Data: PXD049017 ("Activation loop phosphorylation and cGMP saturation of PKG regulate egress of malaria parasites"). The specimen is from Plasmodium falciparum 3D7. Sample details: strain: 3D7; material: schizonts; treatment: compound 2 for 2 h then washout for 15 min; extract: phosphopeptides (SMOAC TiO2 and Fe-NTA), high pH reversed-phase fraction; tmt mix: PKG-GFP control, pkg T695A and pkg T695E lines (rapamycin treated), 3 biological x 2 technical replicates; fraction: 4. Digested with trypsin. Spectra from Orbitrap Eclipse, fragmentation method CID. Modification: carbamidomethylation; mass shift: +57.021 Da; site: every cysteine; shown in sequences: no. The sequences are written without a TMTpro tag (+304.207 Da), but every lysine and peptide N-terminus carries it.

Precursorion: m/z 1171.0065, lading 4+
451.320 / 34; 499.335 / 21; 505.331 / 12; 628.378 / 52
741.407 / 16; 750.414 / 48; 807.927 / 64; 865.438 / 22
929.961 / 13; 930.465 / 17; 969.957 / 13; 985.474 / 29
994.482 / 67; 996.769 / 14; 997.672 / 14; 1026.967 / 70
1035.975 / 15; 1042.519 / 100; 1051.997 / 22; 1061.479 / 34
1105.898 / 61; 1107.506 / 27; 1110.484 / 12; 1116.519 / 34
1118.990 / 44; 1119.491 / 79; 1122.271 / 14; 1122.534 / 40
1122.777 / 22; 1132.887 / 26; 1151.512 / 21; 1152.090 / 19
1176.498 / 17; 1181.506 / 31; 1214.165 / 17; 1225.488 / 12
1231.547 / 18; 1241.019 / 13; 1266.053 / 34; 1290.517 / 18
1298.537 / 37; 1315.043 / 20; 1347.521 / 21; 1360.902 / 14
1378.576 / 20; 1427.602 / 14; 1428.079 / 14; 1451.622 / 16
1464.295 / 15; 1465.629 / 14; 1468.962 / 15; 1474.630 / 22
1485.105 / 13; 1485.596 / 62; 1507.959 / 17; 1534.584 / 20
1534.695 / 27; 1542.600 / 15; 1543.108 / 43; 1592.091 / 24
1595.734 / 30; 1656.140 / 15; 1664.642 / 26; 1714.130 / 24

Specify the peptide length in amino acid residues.
31 residues in total.

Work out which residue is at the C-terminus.
Residue: lysine (K).

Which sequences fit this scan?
{"SIGMSFDNFYEGREDS[Phospho]DDEDEEDDEDEENKK": "very strong, 99%"}

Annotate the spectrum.
451.320  y1
499.335  y3++
505.331  b2
628.378  y5++
741.407  y7-H2O++
750.414  y7++
807.927  y8++
865.438  y9++
929.961  y10++
930.465  y10++ isotope
985.474  y11-H2O++
994.482  y11++
997.672  y3
1026.967  b15++
1042.519  b7
1051.997  y12++
1061.479  b16-H3PO4++
1107.506  y13-H2O++
1116.519  y13++
1118.990  b17-H3PO4++
1119.491  b17-H3PO4++ isotope
1176.498  b18-H3PO4++
1225.488  b18++
1231.547  y15++
1241.019  b19-H3PO4++
1266.053  y16-H3PO4++
1298.537  b20-H3PO4++
1315.043  y16++
1347.521  b20++
1428.079  y18-H2O++
1485.105  b23-H3PO4++
1542.600  b24-H3PO4++
1543.108  b24-H3PO4++ isotope
1595.734  b11
1664.642  b26-H3PO4++